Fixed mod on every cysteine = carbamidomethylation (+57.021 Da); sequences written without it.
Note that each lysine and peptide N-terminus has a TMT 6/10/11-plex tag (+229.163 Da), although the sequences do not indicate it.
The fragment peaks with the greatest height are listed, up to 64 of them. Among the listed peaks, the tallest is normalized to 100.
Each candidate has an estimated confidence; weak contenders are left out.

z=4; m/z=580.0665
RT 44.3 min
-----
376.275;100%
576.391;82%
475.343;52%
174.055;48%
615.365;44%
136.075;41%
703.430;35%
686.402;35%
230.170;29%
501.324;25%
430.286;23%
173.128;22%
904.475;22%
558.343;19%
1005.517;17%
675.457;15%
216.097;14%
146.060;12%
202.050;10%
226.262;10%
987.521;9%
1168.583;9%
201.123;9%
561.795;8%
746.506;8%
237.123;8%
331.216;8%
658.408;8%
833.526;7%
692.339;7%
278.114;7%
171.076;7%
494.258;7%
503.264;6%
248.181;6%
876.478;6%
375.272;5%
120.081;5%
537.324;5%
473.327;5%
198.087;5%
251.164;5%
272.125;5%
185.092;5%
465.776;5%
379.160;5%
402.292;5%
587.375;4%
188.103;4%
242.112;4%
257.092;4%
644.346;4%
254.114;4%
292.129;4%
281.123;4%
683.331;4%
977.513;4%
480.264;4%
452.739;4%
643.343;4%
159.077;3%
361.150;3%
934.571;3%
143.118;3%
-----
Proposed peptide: TVAGGAW[Dioxidation]TYNTTSAVTVK
Confidence in the match: fairly confident
Modifications: dioxidation on W7
Chemical formula: C97[13C]8H167N23[15N]2O33
Calculated monoisotopic mass: 2316.2367 Da
Precursor error: +0.1 ppm
Share of listed intensity explained: 70%
Species: Homo sapiens
Measured neutral mass: 2316.237 Da
Order not fixed by the main ion series: N10-T11, S13-A14
Interpreted peaks:
Y immonium: 136.08
internal-SA: 159.08
internal-VT-CO: 173.13
internal-NT-CO: 188.10
internal-NT-H2O: 198.09
internal-VT: 201.12
internal-NT: 216.10
tag ion: 230.17
internal-YN: 278.11
b1: 331.22
internal-TYN-H2O: 361.15
y1: 376.28
internal-TYN: 379.16
a2: 402.29
b2: 430.29
a3: 473.33
y2: 475.34
b3: 501.32
b4: 558.34
y3: 576.39
b5: 615.37
a6: 658.41
y4: 675.46
b6: 686.40
y6: 833.53
a7: 876.48
b7: 904.48
y7: 934.57
b8: 1005.52
b9: 1168.58

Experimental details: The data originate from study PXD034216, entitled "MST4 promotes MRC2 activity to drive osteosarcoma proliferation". Source species: Homo sapiens. Sample conditions: strain: SaOS-2; material: osteosarcoma cells; tmt mix: MST4 overexpression and empty vector control, three replicates each. Protease used: trypsin. Tandem mass spectra were obtained on Orbitrap Fusion by means of HCD fragmentation.